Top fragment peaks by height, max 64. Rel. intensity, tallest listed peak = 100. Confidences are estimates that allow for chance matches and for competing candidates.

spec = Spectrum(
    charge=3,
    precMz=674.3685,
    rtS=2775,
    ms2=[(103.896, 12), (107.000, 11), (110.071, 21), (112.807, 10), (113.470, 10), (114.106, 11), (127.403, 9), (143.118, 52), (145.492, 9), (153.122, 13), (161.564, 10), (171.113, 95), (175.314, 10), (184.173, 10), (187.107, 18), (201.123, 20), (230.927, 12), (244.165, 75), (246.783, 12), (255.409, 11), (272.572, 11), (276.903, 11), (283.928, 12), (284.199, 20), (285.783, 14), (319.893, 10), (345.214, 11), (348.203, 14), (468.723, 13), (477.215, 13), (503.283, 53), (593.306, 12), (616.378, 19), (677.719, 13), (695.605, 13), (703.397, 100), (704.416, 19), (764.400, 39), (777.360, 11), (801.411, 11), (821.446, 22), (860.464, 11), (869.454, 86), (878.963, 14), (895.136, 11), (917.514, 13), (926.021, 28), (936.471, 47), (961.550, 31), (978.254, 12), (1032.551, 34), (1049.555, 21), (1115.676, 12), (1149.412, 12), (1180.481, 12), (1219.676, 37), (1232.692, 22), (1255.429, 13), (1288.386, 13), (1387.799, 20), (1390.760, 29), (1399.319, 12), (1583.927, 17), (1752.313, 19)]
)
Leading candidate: VAIPLHASSLDDVSLASTPK
How sure: 90%
Other contenders: none close
PTMs: none
Chemical formula: C89H149N23O30
Theoretical neutral mass: 2020.0841 Da
Explained intensity: 41%
Backbone bonds with an ion: 6 of 19
Protein match: Nucleoprotein TPR (TPR, P12270)
Residues: 624-643
Observed mass: 2020.084 Da
Annotation:
244.17 y2
345.21 y3
503.28 y5
703.40 y7
869.45 y17^2
171.11 b2
284.20 b3
143.12 a2
187.11 int(VS)
201.12 int(SL)
348.20 int(PLH)
593.31 int(PLHASS)
110.07 imm H

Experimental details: The specimen is from Homo sapiens. Fragmentation type: HCD.